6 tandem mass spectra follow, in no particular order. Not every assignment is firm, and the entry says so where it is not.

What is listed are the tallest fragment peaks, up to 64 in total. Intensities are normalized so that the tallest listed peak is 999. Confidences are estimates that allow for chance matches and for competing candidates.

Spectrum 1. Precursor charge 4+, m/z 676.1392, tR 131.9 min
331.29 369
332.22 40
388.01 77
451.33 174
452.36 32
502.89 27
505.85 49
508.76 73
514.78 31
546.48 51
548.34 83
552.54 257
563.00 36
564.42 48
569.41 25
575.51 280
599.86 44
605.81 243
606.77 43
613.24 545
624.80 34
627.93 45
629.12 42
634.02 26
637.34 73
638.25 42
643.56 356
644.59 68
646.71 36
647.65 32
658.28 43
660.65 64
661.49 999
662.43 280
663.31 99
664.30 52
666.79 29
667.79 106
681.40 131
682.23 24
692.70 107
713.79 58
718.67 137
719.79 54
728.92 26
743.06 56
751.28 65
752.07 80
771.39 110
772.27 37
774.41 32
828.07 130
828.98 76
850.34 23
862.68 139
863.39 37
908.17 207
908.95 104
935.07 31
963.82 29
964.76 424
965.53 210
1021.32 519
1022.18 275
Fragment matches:
ion	m/z
y3^2	331.29
y1	451.33
y1 M+1	452.36
y2	564.42
y3-H2O	643.56
y3-H2O M+1	644.59
y3	661.49
y3 M+1	662.43
b6^2	692.70
b7^2	743.06
b8^2	771.39
y4	774.41
b9^2	828.07
b10^2	908.17
b11^2	964.76
b12^2	1021.32
Peptide: [TMTpro]-C[Carbamidomethyl]IK[TMTpro]DEETGLC[Carbamidomethyl]LLPLK[TMTpro]
Match probability: 99%
Calculated mass: 2700.5376 Da
Intensity explained: 48%
Taxon: Homo sapiens
Measured neutral mass: 2700.528 Da

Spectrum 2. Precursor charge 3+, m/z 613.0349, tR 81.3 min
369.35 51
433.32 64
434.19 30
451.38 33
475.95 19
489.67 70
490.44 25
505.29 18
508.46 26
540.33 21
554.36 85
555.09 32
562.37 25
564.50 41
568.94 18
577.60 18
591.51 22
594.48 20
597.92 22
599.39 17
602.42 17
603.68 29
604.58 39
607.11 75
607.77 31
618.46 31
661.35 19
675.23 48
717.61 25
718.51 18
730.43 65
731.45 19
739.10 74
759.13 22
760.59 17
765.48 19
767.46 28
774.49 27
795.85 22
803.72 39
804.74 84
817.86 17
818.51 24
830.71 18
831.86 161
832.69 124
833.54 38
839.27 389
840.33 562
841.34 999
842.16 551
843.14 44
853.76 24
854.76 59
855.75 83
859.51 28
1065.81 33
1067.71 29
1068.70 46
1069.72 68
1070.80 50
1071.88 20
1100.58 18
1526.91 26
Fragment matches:
ion	m/z
b1^2	369.35
b2^2	433.32
b4^2	554.36
y5	602.42
b5^2	618.46
y6	730.43
y6 M+1	731.45
b7^2	739.10
b8^2	767.46
b9^2	831.86
y7	859.51
y9	1100.58
Peptide: [TMTpro]-K[TMTpro]QLEQLQGER
Match probability: 95%
Calculated mass: 1836.0714 Da
Intensity explained: 13%
Taxon: Homo sapiens
Measured neutral mass: 1836.083 Da

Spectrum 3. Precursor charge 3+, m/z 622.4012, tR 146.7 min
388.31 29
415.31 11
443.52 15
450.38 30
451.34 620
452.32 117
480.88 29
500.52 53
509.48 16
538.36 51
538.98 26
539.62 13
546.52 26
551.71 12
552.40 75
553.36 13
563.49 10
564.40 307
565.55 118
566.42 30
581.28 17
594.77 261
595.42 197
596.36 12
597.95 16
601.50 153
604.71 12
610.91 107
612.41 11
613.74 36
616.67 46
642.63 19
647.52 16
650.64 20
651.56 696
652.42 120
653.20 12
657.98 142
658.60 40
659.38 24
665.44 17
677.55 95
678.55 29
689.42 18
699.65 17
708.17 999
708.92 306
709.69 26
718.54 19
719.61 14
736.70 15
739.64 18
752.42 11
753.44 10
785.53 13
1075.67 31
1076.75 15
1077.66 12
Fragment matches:
ion	m/z
y1	451.34
y1 M+1	452.32
b7^2	480.88
b8^2	538.36
y2-H2O	546.52
y2	564.40
y2 M+1	565.55
b9^2	594.77
p-H2O^3	616.67
b10^2	651.56
y3	677.55
y3 M+1	678.55
b11^2	708.17
b8	1075.67
b8 M+1	1076.75
Peptide: [TMTpro]-LGTLSALDILIK[TMTpro]
Match probability: 95%
Calculated mass: 1864.1894 Da
Intensity explained: 66%
Taxon: Homo sapiens
Measured neutral mass: 1864.182 Da

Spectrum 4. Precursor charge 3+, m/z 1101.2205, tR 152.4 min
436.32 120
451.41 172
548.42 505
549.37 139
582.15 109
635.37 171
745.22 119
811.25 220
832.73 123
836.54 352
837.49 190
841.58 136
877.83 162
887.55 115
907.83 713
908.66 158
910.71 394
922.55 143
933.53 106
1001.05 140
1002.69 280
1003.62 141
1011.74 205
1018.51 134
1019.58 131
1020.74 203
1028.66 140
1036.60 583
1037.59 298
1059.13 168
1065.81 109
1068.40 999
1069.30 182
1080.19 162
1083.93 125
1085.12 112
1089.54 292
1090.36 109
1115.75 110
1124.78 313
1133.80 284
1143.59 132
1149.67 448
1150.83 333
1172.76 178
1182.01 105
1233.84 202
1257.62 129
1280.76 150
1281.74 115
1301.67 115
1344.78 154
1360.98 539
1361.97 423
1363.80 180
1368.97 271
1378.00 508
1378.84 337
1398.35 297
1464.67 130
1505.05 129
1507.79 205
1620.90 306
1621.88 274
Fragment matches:
ion	m/z
y7	887.55
b15-H2O^2	910.71
b16^2	1001.05
y8 or y17-H2O^2	1002.69
y17^2	1011.74
y18-H2O^2	1059.13
b17^2	1065.81
y18^2	1068.40
y9	1115.75
b9-H2O	1149.67
y10	1172.76
b10	1280.76
y11	1301.67
y12	1464.67
Peptide: [TMTpro]-TLSSSTQASIEIDSLYEGIDFYTSITR
Match probability: 90%
Calculated mass: 3300.6574 Da
Intensity explained: 24%
Taxon: Homo sapiens
Measured neutral mass: 3300.640 Da

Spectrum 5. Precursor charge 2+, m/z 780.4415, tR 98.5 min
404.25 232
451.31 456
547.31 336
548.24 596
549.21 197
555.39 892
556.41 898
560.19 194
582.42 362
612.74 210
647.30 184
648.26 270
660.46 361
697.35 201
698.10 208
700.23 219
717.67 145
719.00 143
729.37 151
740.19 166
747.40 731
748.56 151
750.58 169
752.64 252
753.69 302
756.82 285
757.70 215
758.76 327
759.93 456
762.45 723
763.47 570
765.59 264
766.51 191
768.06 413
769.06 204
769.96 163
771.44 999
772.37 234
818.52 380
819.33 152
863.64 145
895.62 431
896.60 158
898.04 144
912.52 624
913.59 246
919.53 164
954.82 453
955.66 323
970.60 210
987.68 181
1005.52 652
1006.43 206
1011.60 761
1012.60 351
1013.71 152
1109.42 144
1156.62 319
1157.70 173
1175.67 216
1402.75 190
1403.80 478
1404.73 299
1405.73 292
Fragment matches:
ion	m/z
b1	404.25
y5	555.39
p-H2O^2	771.44
y9	970.60
b7	1005.52
b7 M+1	1006.43
y11	1156.62
b9	1175.67
Peptide: [TMTpro]-VGENVSDVAPIR
Match probability: 40%
Measured neutral mass: 1558.868 Da

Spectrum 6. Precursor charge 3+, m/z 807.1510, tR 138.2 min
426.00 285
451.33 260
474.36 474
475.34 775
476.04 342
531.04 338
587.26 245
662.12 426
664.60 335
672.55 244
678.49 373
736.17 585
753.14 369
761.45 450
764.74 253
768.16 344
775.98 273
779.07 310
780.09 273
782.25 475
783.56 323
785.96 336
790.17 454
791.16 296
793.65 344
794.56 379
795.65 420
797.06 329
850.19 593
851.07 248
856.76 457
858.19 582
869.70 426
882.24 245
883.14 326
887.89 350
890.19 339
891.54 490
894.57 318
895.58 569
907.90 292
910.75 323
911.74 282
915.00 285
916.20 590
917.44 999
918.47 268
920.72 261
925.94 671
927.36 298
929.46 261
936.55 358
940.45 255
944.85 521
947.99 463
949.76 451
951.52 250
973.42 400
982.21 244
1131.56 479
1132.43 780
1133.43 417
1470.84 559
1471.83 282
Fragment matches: none
Peptide: unidentified
Measured neutral mass: 2418.431 Da

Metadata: The sample was taken from Homo sapiens. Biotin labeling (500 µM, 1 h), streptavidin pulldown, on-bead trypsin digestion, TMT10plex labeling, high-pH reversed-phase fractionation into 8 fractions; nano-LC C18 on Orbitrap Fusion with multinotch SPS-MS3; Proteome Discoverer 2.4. Conditions of this sample: strain: HEK293A; material: cells; extract: streptavidin pulldown of biotinylated proteins; multiplexed conditions: Galphaq(Q209L)-TurboID, Galphaq(wild type)-TurboID, TurboID-CaaX control. Protease for the digest: trypsin. Note that the data were acquired on Orbitrap Fusion with CID fragmentation. Expect fragment mass errors of up to 0.5 m/z.